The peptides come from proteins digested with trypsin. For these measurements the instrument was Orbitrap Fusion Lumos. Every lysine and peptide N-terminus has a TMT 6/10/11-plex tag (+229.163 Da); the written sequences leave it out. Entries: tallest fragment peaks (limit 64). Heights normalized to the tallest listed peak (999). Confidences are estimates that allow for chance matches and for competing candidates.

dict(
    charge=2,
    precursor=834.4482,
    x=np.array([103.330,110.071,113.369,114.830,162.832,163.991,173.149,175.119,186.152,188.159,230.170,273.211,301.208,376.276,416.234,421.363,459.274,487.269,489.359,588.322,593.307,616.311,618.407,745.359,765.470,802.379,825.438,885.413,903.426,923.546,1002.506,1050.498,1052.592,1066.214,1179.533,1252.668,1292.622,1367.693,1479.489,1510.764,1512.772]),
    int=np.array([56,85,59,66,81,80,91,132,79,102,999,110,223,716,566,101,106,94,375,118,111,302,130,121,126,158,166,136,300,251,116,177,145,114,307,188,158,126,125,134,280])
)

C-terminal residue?
K (lysine).

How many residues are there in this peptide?
It has 11 residues.

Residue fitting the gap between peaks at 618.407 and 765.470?
gap=147.063; residue=phenylalanine (F); residue mass=147.068

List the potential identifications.
ADAEEGTFEIK
Confidence in the match: very strong, 99%
Other possibilities: n/a

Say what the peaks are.
mz,ion
376.28,y(1)
489.36,y(2)
618.41,y(3)
765.47,y(4)
923.55,y(6)
1052.59,y(7)
1252.67,y(9)
1367.69,y(10)
301.21,b(1)
416.23,b(2)
487.27,b(3)
616.31,b(4)
745.36,b(5)
802.38,b(6)
903.43,b(7)
1050.50,b(8)
1179.53,b(9)
1292.62,b(10)
885.41,b(7)-H2O
273.21,a(1)
459.27,a(3)
588.32,a(4)
825.44,parent-H2O++
230.17,intact tag